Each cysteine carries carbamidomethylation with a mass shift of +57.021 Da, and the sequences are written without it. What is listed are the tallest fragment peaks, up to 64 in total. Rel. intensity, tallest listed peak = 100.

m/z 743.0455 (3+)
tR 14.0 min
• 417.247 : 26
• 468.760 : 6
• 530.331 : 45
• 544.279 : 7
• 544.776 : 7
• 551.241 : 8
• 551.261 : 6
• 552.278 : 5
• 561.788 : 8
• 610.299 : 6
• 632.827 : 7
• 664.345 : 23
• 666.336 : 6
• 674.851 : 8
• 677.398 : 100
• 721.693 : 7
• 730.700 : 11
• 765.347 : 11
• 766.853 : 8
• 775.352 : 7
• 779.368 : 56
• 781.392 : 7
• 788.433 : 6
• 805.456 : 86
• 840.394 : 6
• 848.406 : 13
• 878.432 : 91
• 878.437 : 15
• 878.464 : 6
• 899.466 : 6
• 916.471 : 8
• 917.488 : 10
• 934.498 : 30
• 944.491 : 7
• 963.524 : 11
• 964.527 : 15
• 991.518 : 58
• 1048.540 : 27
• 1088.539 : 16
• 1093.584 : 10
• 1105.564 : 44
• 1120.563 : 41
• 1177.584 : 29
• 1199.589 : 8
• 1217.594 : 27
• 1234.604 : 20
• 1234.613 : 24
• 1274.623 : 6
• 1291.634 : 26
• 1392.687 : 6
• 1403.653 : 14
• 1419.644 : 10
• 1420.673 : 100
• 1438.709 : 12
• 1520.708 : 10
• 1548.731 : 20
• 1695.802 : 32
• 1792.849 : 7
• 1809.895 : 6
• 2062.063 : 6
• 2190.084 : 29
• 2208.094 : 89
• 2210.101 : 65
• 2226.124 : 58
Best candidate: no confident match

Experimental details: The analysed material came from Homo sapiens. The digest was prepared with trypsin. Run on timsTOF Pro, fragmented with CID.